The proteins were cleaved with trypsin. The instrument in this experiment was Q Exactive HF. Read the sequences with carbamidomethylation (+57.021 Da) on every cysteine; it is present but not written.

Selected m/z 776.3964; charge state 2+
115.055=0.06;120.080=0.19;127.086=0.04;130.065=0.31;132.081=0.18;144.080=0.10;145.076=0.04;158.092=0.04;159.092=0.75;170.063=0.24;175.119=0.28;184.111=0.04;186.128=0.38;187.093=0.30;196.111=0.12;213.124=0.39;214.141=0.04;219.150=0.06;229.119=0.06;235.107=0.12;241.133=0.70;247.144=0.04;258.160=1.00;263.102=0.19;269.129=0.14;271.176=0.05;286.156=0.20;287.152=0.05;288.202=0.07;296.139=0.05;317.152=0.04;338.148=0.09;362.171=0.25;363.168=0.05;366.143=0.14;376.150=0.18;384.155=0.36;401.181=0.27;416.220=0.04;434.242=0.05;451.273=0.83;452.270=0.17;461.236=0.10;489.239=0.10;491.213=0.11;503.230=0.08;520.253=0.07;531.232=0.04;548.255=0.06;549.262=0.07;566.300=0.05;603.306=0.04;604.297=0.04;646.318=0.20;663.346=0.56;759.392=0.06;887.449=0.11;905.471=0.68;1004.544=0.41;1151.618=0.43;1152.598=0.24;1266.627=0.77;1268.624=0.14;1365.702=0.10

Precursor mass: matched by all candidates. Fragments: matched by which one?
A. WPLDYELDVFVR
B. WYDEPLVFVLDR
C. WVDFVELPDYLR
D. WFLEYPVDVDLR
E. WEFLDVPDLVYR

Answer: C, WVDFVELPDYLR.

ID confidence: 99%
Annotation: 258.16 a2, 451.27 y3, 1266.63 y10, 159.09 W immonium, 905.47 y7, 663.35 y5, 1151.62 y9, 1004.54 y8, 175.12 y1, 401.18 b3, 362.17 int. VDF, 646.32 y5-NH3, 286.16 b2, 263.10 int. DF, 120.08 F immonium, 376.15 int. PDY, 235.11 int. DF-CO, 491.21 int. DFVE, 887.45 y7-H2O, 461.24 int. VDFV, 1365.70 y11, 520.25 a4, 549.26 y4-NH3, 288.20 y2, 229.12 int. VE, 219.15 int. FV-CO, 759.39 y6-NH3, 548.26 b4, 566.30 y4, 434.24 y3-NH3, 271.18 y2-NH3, 158.09 y1-NH3, 247.14 int. FV